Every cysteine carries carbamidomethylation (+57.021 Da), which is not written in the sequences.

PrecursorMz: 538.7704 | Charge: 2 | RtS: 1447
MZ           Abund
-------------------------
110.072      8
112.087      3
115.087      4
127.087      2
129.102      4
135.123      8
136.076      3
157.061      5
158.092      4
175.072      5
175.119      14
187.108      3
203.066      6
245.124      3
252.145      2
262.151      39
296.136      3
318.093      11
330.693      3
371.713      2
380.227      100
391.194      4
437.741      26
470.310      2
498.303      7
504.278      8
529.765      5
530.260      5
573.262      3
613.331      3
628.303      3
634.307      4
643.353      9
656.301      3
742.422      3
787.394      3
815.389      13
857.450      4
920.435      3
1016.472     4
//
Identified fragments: [(175.119, "y1"), (262.151, "y2"), (391.194, "y3"), (504.278, "y4"), (330.693, "y5++"), (380.227, "y6++"), (437.741, "y7++"), (203.066, "b2"), (318.093, "b3"), (573.262, "b5"), (815.389, "b7"), (158.092, "y1-NH3"), (245.124, "y2-NH3"), (643.353, "y5-NH3"), (742.422, "y6-NH3"), (371.713, "y6-NH3++"), (857.450, "y7-NH3"), (175.072, "a2"), (787.394, "a7"), (529.765, "precursor-H2O++"), (530.260, "precursor-NH3++"), (498.303, "int(VRLE)"), (112.087, "imm R-NH3")]
Best match: SDDVRLESR
ID confidence: high, 99%
Chemical formula: C42H73N15O18
Calculated monoisotopic mass: 1075.5258 Da
Explained intensity: 82%
Cleavages seen: 7 of 8
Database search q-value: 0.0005
Cleavage: one end was not made by the enzyme
Residues the ladder does not order: S1-D2

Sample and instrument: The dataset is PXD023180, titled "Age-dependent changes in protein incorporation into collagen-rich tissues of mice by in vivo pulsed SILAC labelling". Sample species: Mus musculus. Conditions of this sample: treatment: pulsed SILAC heavy lysine diet. Proteolysis was carried out with trypsin. Precursors were fragmented using HCD.